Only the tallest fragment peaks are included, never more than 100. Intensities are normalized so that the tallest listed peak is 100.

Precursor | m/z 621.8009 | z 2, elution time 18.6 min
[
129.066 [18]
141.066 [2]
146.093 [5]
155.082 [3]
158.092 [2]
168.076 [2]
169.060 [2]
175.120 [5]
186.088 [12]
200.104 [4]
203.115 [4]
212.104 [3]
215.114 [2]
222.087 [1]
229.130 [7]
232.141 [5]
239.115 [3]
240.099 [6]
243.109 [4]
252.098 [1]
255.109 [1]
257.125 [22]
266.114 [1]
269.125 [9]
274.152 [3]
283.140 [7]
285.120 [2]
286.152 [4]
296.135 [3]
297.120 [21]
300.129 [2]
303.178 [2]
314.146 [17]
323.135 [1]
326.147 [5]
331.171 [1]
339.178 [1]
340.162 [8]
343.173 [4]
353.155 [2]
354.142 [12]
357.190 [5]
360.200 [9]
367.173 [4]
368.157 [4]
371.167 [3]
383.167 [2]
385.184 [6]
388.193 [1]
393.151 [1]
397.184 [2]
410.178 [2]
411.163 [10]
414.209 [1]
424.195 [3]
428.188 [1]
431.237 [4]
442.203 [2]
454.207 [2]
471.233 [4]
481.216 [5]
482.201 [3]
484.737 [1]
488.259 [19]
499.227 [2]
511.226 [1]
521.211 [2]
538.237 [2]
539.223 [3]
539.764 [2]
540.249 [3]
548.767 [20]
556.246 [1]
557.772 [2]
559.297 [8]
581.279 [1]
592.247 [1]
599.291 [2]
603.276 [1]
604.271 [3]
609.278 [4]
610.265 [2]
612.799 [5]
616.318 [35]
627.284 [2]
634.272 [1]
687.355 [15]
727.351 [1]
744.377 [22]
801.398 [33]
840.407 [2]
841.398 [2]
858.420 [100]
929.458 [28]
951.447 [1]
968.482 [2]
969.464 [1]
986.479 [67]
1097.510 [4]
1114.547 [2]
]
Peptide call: GAQGAGGGAGAGAGAGR [99%]
Modifications: none | Precursor mass error: +0.9 ppm | Share of listed intensity explained: 79% | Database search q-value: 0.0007 | Stretches of unproven order: G1-A2
Fragment assignments:
y(1): 175.120
y(2): 232.141
y(3): 303.178
y(4): 360.200
y(5): 431.237
y(6): 488.259
y(7): 559.297
y(8): 616.318
y(9): 687.355
y(10): 744.377
y(11): 801.398
y(12): 858.420
y(13): 929.458
y(14): 986.479
y(15): 1114.547
y(15)++: 557.772
b(2): 129.066
b(3): 257.125
b(4): 314.146
b(5): 385.184
b(6): 442.203
b(7): 499.227
b(8): 556.246
b(9): 627.284
y(1)-NH3: 158.092
y(2)-NH3: 215.114
y(3)-NH3: 286.152
y(4)-NH3: 343.173
y(5)-NH3: 414.209
y(6)-NH3: 471.233
y(8)-NH3: 599.291
y(10)-NH3: 727.351
y(12)-NH3: 841.398
y(15)-NH3: 1097.510
b(3)-H2O: 239.115
b(3)-NH3: 240.099
b(4)-H2O: 296.135
b(4)-NH3: 297.120
b(5)-H2O: 367.173
b(5)-NH3: 368.157
b(6)-H2O: 424.195
b(7)-H2O: 481.216
b(7)-NH3: 482.201
b(8)-H2O: 538.237
b(8)-NH3: 539.223
b(9)-H2O: 609.278
b(9)-NH3: 610.265
a(3): 229.130
a(5): 357.190
precursor-H2O++: 612.799
int QG: 186.088
int AQ: 200.104
int GAGG: 243.109

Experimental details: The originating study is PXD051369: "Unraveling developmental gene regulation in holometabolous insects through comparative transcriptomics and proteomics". Sample origin: Bombyx mori. Sample conditions: material: whole animal; time: pupa, day 3 post-pupation; stage: pupa. The enzyme used for digestion was trypsin. Acquisition details: instrument Orbitrap Exploris 480, fragmentation HCD.